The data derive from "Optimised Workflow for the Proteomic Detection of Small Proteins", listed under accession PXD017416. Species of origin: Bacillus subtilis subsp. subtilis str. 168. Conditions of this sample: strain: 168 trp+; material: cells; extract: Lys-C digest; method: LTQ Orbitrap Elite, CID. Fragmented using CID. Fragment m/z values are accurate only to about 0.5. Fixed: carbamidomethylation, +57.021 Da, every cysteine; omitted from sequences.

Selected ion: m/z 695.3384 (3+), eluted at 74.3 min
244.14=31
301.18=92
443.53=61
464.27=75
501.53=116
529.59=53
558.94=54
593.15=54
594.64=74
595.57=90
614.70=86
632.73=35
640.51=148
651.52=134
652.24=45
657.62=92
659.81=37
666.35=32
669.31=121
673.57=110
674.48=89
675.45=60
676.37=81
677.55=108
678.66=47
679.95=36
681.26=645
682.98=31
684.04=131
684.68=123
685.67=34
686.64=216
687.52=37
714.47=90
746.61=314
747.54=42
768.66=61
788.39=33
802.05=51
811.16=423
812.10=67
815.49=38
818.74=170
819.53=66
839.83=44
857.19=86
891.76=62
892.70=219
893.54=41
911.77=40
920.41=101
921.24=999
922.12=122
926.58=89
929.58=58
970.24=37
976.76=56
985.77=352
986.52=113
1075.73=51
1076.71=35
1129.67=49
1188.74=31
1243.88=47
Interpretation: (+43.01)-AEGYEVLYDDRAERAGVK 0.80 or none of these 0.20
Observed mass: 2082.993 Da
Assigned peaks:
244.14=31 (b2)
301.18=92 (b3)
443.53=61 (?)
464.27=75 (b4)
501.53=116 (y9++)
529.59=53 (?)
558.94=54 (y10++)
593.15=54 (b5)
594.64=74 (?)
595.57=90 (y15+++)
614.70=86 (y16+++)
632.73=35 (?)
640.51=148 (y11++)
651.52=134 (?)
652.24=45 (?)
657.62=92 (y17+++)
659.81=37 (?)
666.35=32 (?)
669.31=121 (?)
673.57=110 (?)
674.48=89 (?)
675.45=60 (?)
676.37=81 (?)
677.55=108 (b11++)
678.66=47 (?)
679.95=36 (?)
681.26=645 (?)
682.98=31 (?)
684.04=131 (?)
684.68=123 (?)
685.67=34 (?)
686.64=216 (?)
687.52=37 (?)
714.47=90 (?)
746.61=314 (y13++)
747.54=42 (?)
768.66=61 (?)
788.39=33 (?)
802.05=51 (?)
811.16=423 (y14++)
812.10=67 (?)
815.49=38 (?)
818.74=170 (?)
819.53=66 (?)
839.83=44 (?)
857.19=86 (?)
891.76=62 (?)
892.70=219 (y15++)
893.54=41 (?)
911.77=40 (?)
920.41=101 (b16++)
921.24=999 (y16++)
922.12=122 (?)
926.58=89 (?)
929.58=58 (?)
970.24=37 (?)
976.76=56 (?)
985.77=352 (y17++)
986.52=113 (?)
1075.73=51 (?)
1076.71=35 (?)
1129.67=49 (?)
1188.74=31 (?)
1243.88=47 (?)